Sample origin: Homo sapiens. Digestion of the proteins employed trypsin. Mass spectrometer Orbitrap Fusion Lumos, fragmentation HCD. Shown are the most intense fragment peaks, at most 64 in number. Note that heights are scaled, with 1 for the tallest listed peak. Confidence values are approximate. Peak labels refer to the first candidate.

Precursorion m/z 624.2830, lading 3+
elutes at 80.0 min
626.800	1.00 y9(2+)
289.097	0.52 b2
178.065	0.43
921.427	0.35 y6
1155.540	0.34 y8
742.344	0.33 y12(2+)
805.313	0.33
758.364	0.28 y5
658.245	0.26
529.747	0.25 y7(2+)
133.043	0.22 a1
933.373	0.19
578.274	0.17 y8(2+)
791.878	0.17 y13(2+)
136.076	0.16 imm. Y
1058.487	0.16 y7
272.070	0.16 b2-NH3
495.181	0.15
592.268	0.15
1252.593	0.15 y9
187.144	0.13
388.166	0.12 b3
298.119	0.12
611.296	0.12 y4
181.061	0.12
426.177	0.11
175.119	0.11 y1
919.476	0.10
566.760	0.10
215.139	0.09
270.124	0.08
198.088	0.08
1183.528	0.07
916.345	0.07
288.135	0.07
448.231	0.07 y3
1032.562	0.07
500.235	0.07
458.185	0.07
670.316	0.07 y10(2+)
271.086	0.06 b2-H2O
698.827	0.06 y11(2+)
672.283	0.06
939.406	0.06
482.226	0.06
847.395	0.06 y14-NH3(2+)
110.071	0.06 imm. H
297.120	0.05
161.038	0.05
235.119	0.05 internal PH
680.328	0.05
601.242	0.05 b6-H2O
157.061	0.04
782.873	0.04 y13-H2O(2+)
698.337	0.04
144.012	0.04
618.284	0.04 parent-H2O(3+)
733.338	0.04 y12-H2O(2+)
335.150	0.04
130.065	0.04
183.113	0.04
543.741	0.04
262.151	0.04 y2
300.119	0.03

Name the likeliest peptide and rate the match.
#1 C[+57.0215]QVSGSPPHYFYWSR (99%)
Likely also present: EWQFYC[+57.0215]C[+57.0215]R/2 at m/z 624.75, with 335.150 y2, 495.181 y3, 658.245 y4, 805.313 y5, 933.373 y6